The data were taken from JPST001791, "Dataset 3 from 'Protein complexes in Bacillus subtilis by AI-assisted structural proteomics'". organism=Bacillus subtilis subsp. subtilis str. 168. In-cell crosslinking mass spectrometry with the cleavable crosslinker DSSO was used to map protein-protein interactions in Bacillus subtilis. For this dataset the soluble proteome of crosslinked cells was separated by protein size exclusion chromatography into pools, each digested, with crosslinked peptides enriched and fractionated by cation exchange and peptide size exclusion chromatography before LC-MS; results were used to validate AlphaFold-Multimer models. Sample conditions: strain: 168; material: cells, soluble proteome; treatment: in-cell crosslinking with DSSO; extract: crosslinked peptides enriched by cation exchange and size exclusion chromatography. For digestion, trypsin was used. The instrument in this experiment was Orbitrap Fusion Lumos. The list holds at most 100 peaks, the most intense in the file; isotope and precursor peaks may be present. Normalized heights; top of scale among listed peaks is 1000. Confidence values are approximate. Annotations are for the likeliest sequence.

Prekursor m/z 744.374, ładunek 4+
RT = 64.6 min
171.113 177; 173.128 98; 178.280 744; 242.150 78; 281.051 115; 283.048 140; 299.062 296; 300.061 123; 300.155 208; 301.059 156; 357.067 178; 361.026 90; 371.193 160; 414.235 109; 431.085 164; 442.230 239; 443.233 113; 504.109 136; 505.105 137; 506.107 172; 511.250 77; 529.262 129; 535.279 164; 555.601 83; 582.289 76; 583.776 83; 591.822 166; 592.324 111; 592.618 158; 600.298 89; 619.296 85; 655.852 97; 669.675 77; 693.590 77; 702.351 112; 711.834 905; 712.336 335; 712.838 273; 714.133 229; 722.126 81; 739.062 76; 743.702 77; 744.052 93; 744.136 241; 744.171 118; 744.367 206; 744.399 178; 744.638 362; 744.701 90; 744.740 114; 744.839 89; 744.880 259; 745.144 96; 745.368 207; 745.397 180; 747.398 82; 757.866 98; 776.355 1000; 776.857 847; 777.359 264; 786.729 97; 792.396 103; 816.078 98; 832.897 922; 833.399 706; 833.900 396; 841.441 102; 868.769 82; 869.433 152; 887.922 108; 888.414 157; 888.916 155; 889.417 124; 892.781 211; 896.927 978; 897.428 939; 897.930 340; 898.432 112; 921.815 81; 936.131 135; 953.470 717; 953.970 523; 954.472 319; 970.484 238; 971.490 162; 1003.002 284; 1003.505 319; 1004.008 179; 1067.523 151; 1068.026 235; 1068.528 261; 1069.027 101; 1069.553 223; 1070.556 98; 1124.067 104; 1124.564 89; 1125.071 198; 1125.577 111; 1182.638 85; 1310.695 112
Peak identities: 583.776 y9++, 619.296 y10++ +A, 711.834 y12++ +GQ, 776.355 y13++ +E, 832.897 y14++ +I, 555.601 y14+++, 896.927 y15++ +Q, 953.470 y16++ +I, 1003.002 y17++ +V, 1067.523 y18++ +E, 1124.067 y19++ +L, 792.396 y20+++ +Q, 816.078 y21+++ +A, 868.769 y23+++ +AS, 171.113 b2 +GL, 300.155 b3 +E, 371.193 b4 +A, 442.230 b5 +A, 529.262 b6 +S, 600.298 b7 +A, 841.441 b9 +QL, 970.484 b10 +E, 1069.553 b11 +V, 1182.638 b12 +I, 1310.695 b13 +Q, 887.922 y15-H2O++, 888.414 y15-NH3++, 511.250 b6-H2O, 582.289 b7-H2O, 414.235 a5, 242.150 int. QL, 443.233 b5 isotope, 712.336 y12++ isotope, 712.838 y12++ 2nd isotope, 776.857 y13++ isotope, 777.359 y13++ 2nd isotope, 833.399 y14++ isotope, 833.900 y14++ 2nd isotope, 888.916 y15-NH3++ isotope, 889.417 y15-NH3++ 2nd isotope, 897.428 y15++ isotope, 897.930 y15++ 2nd isotope, 898.432 y15++ 3rd isotope, 953.970 y16++ isotope, 954.472 y16++ 2nd isotope, 971.490 b10 isotope, 1003.505 y17++ isotope, 1004.008 y17++ 2nd isotope, 1068.026 y18++ isotope, 1068.528 y18++ 2nd isotope, 1069.027 y18++ 3rd isotope, 1070.556 b11 isotope, 1124.564 y19++ isotope, 1125.071 y19++ 2nd isotope, 1125.577 y19++ 3rd isotope
What it could be:
1) GLEAASAQLEVIQIEGQAADYEDRIER - very strong
Modifications: none
Molecular formula: C126H204N36O47
Calculated monoisotopic mass: 2973.4680 Da
Bond coverage: 16 of 26
Protein: Surfactin synthase subunit 1 (srfAA, P27206)
Protein positions: 3193-3219
Species: Bacillus subtilis
Precursor neutral mass: 2973.467 Da
Order not shown by the fragments: G1-L2, G16-Q17, A19-R27